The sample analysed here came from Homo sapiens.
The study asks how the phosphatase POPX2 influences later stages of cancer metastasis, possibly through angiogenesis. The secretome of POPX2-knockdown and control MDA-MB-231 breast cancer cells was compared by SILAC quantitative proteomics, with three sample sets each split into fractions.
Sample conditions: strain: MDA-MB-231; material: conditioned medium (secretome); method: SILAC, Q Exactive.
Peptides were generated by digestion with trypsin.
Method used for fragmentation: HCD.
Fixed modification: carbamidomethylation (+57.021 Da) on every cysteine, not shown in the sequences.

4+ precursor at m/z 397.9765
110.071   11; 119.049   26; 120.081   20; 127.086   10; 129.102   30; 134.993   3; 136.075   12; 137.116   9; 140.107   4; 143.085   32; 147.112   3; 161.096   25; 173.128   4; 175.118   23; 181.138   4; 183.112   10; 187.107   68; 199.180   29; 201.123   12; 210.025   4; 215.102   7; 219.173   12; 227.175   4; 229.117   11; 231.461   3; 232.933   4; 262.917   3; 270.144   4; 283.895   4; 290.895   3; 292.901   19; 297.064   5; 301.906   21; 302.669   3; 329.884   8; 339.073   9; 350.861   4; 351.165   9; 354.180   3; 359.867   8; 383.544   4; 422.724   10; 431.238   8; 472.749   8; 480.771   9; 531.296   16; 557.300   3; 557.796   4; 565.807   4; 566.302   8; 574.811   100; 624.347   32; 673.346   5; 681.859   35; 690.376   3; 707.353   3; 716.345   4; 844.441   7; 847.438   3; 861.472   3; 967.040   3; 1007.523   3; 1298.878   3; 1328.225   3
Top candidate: IIDVSTVKELCRR (confidence 99%)
Calculated mass: 1587.8767 Da | Intensity explained: 40% | Cleavages seen: 8 of 12 | Source protein: Oligoribonuclease, mitochondrial (REXO2, Q9Y3B8) | Organism: Homo sapiens | Observed mass: 1587.877 Da | Stretches of unproven order: K8-E9, L10-R12
Assignments:
175.118  y1
199.180  a2
227.175  b2
302.669  y4 2+
383.544  y9 3+
422.724  y6-NH3 2+
431.238  y6 2+
480.771  y7 2+
531.296  y8 2+
565.807  y9-H2O 2+
566.302  y9-NH3 2+
574.811  y9 2+
624.347  y10 2+
673.346  y11-NH3 2+
681.859  y11 2+
716.345  y5-NH3
844.441  y6-NH3
861.472  y6